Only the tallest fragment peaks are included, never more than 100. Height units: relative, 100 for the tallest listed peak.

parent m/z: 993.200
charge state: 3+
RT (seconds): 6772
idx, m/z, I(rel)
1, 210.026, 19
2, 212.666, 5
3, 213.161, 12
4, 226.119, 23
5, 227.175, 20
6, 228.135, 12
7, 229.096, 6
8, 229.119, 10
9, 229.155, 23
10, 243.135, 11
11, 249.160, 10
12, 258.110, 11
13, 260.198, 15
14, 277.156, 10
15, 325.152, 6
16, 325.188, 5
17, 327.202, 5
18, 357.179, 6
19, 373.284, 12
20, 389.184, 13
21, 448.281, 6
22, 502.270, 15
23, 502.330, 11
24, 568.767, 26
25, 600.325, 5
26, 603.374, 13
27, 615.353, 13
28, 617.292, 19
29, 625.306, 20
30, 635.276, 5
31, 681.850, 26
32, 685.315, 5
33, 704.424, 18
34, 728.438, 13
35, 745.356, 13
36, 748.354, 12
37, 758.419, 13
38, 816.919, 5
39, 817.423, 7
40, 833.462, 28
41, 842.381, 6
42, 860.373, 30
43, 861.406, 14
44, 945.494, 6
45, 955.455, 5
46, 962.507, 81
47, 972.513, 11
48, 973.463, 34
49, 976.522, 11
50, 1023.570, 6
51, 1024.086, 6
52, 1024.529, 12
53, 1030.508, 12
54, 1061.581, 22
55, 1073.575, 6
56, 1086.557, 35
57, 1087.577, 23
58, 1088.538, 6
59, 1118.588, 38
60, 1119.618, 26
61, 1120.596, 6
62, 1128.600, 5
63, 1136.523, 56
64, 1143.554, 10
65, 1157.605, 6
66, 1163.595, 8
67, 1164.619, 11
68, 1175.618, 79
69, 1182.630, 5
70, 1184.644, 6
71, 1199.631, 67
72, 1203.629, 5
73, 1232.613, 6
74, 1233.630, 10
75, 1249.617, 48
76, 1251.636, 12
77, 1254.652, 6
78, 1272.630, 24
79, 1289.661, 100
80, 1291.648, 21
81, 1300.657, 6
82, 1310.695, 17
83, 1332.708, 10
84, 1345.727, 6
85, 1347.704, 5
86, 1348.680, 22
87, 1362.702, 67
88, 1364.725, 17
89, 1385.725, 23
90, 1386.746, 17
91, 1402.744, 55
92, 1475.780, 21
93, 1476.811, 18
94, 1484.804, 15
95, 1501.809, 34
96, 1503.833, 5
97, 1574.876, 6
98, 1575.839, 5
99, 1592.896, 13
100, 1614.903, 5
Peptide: LLPQYLDQDLYIVINGGVEETTELLK as its M+1 isotope - 0.90
Theoretical neutral mass: 2975.5743 Da
Bond coverage: 19 of 25
Taxon: Homo sapiens
Order not fixed by the main ion series: P3-Y5, D7-D9, L25-K26
Peak annotations: {"213.161": "internal IV", "226.119": "internal PQ", "227.175": "b2+", "228.135": "internal IN", "229.096": "internal NGG", "229.119": "internal LD", "243.135": "internal EL", "249.160": "internal YL-CO", "260.198": "y2+", "277.156": "internal YL", "327.202": "internal VIN", "357.179": "internal LDQ", "373.284": "y3+", "389.184": "internal PQY", "502.270": "internal LPQY", "502.330": "y4+", "603.374": "y5+", "615.353": "b5+", "617.292": "internal PQYLD", "704.424": "y6+", "728.438": "b6+", "745.356": "internal PQYLDQ", "833.462": "y7+", "945.494": "y8-NH3+", "962.507": "y8+", "1061.581": "y9+", "1086.557": "b9+", "1118.588": "y10+", "1157.605": "y11-H2O+", "1175.618": "y11+", "1199.631": "b10+", "1254.652": "y22-NH3++", "1272.630": "y12-NH3+", "1289.661": "y12+", "1362.702": "b11+", "1385.725": "y13-NH3+", "1402.744": "y13+", "1475.780": "b12+", "1484.804": "y14-NH3+", "1501.809": "y14+", "1574.876": "b13+", "1614.903": "y15+"}

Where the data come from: Source species: Homo sapiens. The digest was prepared with trypsin. Peptides were fragmented with HCD.